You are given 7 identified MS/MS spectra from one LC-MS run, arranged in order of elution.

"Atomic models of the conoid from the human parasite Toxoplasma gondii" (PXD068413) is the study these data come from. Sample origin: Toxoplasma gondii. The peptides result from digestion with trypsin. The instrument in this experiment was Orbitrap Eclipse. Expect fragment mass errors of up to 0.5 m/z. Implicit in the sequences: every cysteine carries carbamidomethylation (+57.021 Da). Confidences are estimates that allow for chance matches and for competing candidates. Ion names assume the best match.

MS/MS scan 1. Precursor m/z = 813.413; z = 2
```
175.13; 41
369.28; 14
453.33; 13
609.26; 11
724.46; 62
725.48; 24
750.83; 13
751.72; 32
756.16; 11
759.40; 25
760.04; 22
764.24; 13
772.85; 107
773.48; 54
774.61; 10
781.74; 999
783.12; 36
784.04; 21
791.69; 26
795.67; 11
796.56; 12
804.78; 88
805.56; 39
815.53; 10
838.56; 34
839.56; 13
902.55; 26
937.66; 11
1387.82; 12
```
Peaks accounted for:
175.13,y1
724.46,b6
725.48,b6 iso1
804.78,prec-H2O^2
902.55,y7
Best candidate: RTLTHDQITTM(ox)HR [high, 90%]
Chemical formula: C66H112N24O22S
Protein match: Rhoptry metalloprotease toxolysin TLN1 (TLN1, S8G9G0)
Species: Toxoplasma gondii

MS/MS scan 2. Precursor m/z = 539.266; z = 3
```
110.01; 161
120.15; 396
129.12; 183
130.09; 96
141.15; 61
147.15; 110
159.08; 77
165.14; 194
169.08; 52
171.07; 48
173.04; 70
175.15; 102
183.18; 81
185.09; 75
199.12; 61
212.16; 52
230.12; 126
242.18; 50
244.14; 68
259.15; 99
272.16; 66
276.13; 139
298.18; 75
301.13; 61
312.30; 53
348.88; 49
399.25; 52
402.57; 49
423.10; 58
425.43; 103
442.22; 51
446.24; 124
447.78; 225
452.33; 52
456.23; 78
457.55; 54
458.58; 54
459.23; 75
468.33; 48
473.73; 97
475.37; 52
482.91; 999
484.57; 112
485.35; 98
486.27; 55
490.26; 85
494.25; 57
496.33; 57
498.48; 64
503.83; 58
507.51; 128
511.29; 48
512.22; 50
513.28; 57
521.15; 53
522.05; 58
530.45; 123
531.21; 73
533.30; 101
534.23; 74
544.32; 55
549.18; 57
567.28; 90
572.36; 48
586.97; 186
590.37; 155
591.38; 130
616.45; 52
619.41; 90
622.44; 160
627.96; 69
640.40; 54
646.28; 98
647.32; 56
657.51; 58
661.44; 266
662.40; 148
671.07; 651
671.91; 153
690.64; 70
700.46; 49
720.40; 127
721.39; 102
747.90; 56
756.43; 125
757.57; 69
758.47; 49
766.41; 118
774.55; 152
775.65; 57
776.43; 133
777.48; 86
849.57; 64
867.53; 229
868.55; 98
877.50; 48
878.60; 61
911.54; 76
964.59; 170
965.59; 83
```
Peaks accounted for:
110.01,H immonium
120.15,F immonium
175.15,y1
244.14,y2-H2O
259.15,b2-NH3
276.13,b2
446.24,y4
513.28,b5-H2O
533.30,y5
586.97,y11^2
590.37,a6
622.44,y12^2
661.44,y6
662.40,y6 iso1
671.07,y13^2
774.55,y7
775.65,y7 iso1
911.54,y8
Best candidate: FQPASSSHIQSPSSR [very high, 99%]
Chemical formula: C68H106N22O24
Protein match: Transmembrane protein (TGME49_213310, S8F5U2)
Species: Toxoplasma gondii

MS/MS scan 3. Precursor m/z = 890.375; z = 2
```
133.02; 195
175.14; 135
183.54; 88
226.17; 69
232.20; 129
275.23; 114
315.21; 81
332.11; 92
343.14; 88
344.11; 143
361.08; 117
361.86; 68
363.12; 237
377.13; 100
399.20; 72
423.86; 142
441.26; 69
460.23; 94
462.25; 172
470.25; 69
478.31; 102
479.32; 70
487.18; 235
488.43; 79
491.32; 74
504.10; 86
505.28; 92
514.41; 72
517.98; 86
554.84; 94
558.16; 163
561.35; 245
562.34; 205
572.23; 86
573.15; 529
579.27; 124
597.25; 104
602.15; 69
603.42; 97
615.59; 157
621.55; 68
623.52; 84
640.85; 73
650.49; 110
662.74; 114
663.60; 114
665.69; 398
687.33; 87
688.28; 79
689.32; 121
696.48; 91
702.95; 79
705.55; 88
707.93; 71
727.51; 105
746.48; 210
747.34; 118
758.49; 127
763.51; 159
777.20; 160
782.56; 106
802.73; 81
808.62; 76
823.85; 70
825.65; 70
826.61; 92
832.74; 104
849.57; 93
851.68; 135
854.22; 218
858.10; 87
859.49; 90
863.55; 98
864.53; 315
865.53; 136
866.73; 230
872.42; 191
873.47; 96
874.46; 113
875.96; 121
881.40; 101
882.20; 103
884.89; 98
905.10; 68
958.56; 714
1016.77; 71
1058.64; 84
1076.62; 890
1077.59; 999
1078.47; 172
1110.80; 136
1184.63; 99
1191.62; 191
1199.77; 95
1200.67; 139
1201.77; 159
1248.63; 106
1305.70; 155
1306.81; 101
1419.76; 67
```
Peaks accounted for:
175.14,y1
343.14,b3-H2O
361.08,b3
363.12,y3
462.25,y4
514.41,b5-H2O
561.35,y5 or a6
572.23,b6-NH3
687.33,b7-NH3
746.48,y7-NH3
747.34,y7-NH3 iso1
763.51,y7
864.53,y8
865.53,y8 iso1
881.40,prec-H2O^2
1076.62,y10
1191.62,y11
1248.63,y12
1305.70,y13
1306.81,y13 iso1
1419.76,y14
Best candidate: EACNGGDPDTSDVVSTR [very high, 99%]
Chemical formula: C68H110N22O32S
Protein match: Uncharacterized protein (TGME49_263750, S8F205)
Species: Toxoplasma gondii

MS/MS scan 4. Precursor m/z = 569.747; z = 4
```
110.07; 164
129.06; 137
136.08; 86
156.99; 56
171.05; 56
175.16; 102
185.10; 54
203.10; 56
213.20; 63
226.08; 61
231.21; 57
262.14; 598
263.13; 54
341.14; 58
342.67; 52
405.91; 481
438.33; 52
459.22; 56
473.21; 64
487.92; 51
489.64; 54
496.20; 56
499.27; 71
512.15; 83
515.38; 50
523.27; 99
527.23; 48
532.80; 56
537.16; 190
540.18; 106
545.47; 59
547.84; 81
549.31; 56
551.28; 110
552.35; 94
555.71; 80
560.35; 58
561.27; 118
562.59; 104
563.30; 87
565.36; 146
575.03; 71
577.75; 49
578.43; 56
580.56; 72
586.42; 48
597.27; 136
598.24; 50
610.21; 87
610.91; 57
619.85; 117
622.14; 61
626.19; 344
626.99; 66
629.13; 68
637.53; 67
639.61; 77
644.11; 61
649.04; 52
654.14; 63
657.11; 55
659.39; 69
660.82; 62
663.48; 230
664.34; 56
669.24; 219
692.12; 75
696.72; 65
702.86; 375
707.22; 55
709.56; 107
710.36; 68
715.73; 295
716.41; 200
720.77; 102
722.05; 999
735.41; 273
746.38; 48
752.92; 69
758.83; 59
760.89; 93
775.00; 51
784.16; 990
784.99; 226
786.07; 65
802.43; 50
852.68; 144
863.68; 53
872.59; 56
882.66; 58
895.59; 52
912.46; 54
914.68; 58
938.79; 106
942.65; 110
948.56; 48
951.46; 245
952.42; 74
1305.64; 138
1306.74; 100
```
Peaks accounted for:
110.07,H immonium
136.08,Y immonium
171.05,b2
175.16,y1
262.14,y2
405.91,y7^2
523.27,y13^3
565.36,prec-H2O^4
610.21,y10^2
626.19,y16^3
669.24,y17^3
702.86,y18^3
722.05,y19^3
735.41,y12^2 or y6-H2O
784.16,y13^2
852.68,y14^2
938.79,y16^2
Best candidate: LGTEGDHPSYMYDGYRGDSR [very high, 99%]
Chemical formula: C96H138N28O35S
Protein match: Uncharacterized protein (TGME49_258090, S8GBZ2)
Species: Toxoplasma gondii

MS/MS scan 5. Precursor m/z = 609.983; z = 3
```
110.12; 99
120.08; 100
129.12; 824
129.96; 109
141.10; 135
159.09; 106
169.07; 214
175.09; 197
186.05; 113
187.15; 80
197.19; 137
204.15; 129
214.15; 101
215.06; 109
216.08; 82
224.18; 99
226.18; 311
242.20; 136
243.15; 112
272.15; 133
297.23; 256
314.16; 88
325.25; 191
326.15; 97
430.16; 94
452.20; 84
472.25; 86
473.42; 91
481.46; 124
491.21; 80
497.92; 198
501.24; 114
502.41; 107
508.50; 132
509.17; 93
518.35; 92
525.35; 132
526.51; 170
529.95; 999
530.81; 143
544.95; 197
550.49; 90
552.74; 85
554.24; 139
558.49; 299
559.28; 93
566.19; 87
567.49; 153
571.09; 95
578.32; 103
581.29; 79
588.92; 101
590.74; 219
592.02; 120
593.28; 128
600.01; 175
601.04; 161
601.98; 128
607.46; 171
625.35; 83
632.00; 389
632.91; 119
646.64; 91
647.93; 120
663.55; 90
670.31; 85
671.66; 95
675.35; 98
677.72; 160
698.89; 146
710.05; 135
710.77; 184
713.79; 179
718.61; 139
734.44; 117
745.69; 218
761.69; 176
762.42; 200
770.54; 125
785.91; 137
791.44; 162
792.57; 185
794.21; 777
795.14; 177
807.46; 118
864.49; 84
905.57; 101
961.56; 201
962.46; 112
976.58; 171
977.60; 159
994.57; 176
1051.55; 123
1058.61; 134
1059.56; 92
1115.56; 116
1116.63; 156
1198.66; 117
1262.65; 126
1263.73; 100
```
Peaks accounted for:
110.12,H immonium
120.08,F immonium
175.09,y1
242.20,b2
481.46,y8^2
529.95,y9^2 or y15^3
558.49,y10^2
632.00,y11^2
670.31,y5
710.05,y13^2
710.77,b14^2
745.69,y14^2
770.54,b8
794.21,y15^2
807.46,y6
864.49,y7
961.56,y8
962.46,y8 iso1
1058.61,y9
1059.56,y9 iso1
1115.56,y10
1262.65,y11
1263.73,y11 iso1
Best candidate: KLPAGVFGPPGHM(ox)NYAR [very high, 99%]
Chemical formula: C83H126N24O21S
Protein match: Uncharacterized protein (TGME49_214880, S8GDJ8)
Species: Toxoplasma gondii

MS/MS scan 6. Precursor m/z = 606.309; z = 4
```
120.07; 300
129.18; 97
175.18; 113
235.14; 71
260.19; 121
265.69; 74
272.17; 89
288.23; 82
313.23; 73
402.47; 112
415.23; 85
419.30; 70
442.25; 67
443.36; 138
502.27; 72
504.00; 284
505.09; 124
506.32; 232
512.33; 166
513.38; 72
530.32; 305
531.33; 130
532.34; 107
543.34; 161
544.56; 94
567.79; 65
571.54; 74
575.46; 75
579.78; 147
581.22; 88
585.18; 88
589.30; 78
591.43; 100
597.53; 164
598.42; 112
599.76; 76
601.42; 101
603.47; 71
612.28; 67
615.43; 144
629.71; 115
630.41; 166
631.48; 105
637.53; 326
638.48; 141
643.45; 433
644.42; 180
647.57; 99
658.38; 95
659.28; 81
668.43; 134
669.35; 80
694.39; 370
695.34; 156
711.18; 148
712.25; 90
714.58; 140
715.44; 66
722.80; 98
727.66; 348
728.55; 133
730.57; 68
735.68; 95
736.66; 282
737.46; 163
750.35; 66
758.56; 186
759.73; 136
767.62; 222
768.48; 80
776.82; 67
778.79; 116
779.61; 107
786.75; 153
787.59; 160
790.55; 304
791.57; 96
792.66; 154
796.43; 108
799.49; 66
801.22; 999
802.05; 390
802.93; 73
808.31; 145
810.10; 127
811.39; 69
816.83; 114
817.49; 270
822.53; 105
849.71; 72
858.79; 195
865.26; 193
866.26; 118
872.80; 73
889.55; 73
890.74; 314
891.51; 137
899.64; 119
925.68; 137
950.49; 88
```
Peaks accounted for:
120.07,F immonium
129.18,a1
175.18,y1
265.69,b5^2
272.17,y2
419.30,y3
443.36,b4
506.32,y4
530.32,b5
531.33,b5 iso1
575.46,y10^2
589.30,y5-H2O
615.43,a6
637.53,b11^2
643.45,b6
644.42,b6 iso1
694.39,y6
695.34,y6 iso1
711.18,y12^2
736.66,b13^2
767.62,y13^2
790.55,b7
791.57,b7 iso1
801.22,b14^2
822.53,y7
865.26,b15^2
889.55,b8
890.74,y15^2
Best candidate: RSQASIFVLRDPTEQSTSM(ox)PR [very high, 99%]
Chemical formula: C101H168N32O35S
Protein match: Uncharacterized protein (TGME49_255160, S8F0C2)
Species: Toxoplasma gondii

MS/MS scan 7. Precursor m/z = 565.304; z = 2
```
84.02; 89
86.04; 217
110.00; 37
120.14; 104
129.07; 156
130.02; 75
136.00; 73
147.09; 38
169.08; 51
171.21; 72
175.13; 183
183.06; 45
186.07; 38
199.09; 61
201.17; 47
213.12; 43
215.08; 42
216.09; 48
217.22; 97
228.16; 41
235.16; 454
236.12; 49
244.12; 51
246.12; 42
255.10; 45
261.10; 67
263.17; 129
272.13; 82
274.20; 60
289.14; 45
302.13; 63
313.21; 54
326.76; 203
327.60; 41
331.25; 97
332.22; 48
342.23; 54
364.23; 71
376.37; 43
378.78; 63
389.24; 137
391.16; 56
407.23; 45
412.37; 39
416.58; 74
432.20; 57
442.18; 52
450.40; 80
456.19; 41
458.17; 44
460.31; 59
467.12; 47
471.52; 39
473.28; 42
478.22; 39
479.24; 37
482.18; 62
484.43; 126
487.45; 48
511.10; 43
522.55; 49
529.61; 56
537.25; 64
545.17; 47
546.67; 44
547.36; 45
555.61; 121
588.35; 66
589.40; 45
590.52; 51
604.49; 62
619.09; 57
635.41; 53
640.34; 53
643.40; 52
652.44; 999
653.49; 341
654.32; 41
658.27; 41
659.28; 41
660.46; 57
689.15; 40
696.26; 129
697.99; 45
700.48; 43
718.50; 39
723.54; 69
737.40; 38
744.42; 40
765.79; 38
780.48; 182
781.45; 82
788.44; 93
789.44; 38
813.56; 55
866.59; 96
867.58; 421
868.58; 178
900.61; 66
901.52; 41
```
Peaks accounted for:
86.04,L/I immonium
120.14,F immonium
175.13,y1
235.16,a2
263.17,b2
274.20,y2
326.76,y6^2
389.24,b4-H2O
407.23,b4
460.31,b5-H2O
478.22,b5
484.43,y4
635.41,y6-NH3
652.44,y6
653.49,y6 iso1
723.54,y7
780.48,y8
781.45,y8 iso1
867.58,y9
868.58,y9 iso1
Best candidate: DFSGAPAPLVR [very high, 99%]
Chemical formula: C51H80N14O15
Protein match: Protoheme ferro-lyase, putative (TGME49_258650, S8GLF8)
Species: Toxoplasma gondii